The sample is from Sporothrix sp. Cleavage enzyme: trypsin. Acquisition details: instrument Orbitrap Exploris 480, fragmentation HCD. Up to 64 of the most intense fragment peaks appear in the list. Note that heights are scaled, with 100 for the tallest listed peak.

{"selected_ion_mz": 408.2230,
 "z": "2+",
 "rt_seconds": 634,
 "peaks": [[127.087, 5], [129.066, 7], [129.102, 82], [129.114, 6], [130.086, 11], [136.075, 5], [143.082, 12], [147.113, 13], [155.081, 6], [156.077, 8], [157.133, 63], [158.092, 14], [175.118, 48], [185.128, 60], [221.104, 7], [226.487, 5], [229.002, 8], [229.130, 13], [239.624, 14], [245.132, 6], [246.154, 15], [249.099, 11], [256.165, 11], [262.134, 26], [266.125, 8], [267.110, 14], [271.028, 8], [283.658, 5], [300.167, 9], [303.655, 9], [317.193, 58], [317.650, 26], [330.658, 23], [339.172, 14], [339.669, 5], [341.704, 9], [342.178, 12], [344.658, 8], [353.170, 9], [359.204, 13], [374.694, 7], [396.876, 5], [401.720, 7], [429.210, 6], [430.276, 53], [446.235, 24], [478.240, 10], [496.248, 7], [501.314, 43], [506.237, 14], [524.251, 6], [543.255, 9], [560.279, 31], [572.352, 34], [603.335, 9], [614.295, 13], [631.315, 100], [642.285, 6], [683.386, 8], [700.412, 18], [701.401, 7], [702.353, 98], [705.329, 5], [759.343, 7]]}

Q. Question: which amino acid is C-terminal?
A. Arginine, R.

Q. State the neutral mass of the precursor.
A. 814.431 Da; that is (m/z − 1.00728) times 2.

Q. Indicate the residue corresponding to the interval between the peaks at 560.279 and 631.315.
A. For a gap of 71.036, the match is alanine (A), with residue mass 71.037.

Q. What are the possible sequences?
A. IAANSPSR
Match confidence: 99%

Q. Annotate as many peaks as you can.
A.
129.114,R immonium
143.082,internal AA
157.133,a2
158.092,y1-NH3
175.118,y1
185.128,b2
256.165,b3
342.178,y3-NH3
359.204,y3
429.210,y4-NH3
446.235,y4
543.255,y5-NH3
560.279,y5
614.295,y6-NH3
631.315,y6
702.353,y7